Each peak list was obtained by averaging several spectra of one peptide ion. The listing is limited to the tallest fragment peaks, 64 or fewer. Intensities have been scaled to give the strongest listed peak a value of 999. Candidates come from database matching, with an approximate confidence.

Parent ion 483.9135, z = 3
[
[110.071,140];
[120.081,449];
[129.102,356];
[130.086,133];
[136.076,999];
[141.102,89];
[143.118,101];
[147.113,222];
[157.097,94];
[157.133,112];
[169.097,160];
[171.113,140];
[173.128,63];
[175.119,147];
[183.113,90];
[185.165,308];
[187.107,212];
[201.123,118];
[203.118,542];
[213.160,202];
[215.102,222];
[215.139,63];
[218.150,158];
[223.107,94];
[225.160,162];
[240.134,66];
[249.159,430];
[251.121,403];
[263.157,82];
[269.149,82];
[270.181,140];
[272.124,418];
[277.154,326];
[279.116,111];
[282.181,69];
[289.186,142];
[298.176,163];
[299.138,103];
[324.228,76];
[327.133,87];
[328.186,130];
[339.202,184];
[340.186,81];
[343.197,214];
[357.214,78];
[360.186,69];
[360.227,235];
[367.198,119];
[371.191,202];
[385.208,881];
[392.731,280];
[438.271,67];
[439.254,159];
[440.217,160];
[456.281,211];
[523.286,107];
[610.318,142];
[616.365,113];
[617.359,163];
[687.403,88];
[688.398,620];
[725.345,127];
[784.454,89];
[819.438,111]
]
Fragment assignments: 147.113 = y1, 218.150 = y2, 289.186 = y3, 360.227 = y4, 523.286 = y5, 610.318 = y6, 725.345 = y7, 277.154 = b2, 440.217 = b3, 129.102 = y1-H2O, 130.086 = y1-NH3, 201.123 = y2-NH3, 343.197 = y4-NH3, 249.159 = a2, 136.076 = imm. Y
Match: IYYITADSYAAAK
Estimated confidence: 99%
Mods: none
Elemental formula: C68H100N14O21
Calculated mass: 1448.7187 Da
Explained intensity: 30%
Source protein: Chaperone protein HtpG (htpG, P0A6Z3)

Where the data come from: The sample analysed here came from Escherichia coli. The spectra were recorded with HCD fragmentation.